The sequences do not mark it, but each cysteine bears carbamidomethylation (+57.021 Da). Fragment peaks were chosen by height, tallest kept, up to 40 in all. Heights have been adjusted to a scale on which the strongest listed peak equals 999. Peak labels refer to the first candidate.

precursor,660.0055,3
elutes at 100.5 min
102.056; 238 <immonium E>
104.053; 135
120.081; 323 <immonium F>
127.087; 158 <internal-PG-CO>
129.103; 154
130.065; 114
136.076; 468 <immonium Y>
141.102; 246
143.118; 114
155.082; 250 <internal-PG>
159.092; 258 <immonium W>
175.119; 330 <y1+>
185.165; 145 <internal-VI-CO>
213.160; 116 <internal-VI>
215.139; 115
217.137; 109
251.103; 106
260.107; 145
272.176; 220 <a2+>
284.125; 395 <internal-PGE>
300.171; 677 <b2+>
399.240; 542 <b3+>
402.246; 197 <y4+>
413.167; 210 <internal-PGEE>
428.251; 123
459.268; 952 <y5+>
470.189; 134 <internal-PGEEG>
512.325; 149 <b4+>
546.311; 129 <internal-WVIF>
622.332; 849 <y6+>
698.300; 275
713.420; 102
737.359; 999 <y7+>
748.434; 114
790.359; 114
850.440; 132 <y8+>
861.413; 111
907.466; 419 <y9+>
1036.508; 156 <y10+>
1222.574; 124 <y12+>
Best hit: LWVIFPGEEGLDYGGVAR
Estimated confidence: almost certain
Modified residues: none
Elemental formula: C93H136N22O26
Calculated monoisotopic mass: 1976.9996 Da
Error: -2.5 ppm
Matched intensity: 80%
Bonds covered: 12 of 17
Protein: E3 ubiquitin-protein ligase Itchy homolog (ITCH, Q96J02)
Species: Homo sapiens
Precursor neutral mass: 1976.995 Da

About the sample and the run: The sample originates from Homo sapiens. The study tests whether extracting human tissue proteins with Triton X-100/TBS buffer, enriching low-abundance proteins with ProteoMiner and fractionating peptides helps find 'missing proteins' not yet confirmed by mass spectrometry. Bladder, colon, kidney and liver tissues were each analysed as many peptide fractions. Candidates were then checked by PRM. The sample: material: bladder tissue; method: LC-MS/MS, Q Exactive HF. The digest was prepared with trypsin. The technique used to fragment the peptides was HCD.